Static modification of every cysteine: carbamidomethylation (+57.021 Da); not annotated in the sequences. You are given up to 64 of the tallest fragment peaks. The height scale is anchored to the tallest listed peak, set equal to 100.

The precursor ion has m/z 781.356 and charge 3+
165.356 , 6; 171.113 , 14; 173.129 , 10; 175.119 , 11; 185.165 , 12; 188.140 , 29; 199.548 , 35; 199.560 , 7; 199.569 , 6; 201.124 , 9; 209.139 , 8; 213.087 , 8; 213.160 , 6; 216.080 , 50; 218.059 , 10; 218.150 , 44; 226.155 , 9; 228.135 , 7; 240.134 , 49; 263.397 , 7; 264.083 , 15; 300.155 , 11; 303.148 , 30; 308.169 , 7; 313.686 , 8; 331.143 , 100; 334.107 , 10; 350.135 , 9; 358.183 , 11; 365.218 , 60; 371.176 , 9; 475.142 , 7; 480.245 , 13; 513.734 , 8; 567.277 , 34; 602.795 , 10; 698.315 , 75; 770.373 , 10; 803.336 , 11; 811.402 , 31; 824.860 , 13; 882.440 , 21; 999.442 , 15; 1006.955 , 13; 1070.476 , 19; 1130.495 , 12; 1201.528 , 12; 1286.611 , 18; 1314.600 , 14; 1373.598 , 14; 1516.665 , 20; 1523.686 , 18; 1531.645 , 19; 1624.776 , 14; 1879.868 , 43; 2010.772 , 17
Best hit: LGCMGSGRPVTDNDALMSDFAK
Reliability: 90%
Chemical formula: C96H156N28O34S3 | Monoisotopic mass: 2341.0501 Da | Intensity explained: 44% | Cleavages seen: 9 of 21
What each peak is: 218.150 = y2; 365.218 = y3; 480.245 = y4; 567.277 = y5; 698.315 = y6; 811.402 = y7; 882.440 = y8; 171.113 = b2; 331.143 = b3; 201.124 = y2-17; 303.148 = a3; 218.059 = internal-GC; 300.155 = internal-DAL; 334.107 = internal-MSD; 350.135 = internal-SDF; 358.183 = internal-GSGR

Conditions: Sampled organism(s): Schistosoma mansoni. The study maps the proteins of the esophagus and gut of adult Schistosoma mansoni to find vaccine candidates targeted by protective immunity. Dissected esophageal fragments and male heads were compared by shotgun proteomics with the posterior third of the male body, used as a reference proteome for relative quantification. Conditions of this sample: material: esophageal fragment; time: adult, 45 days after mouse infection. Proteolysis: trypsin.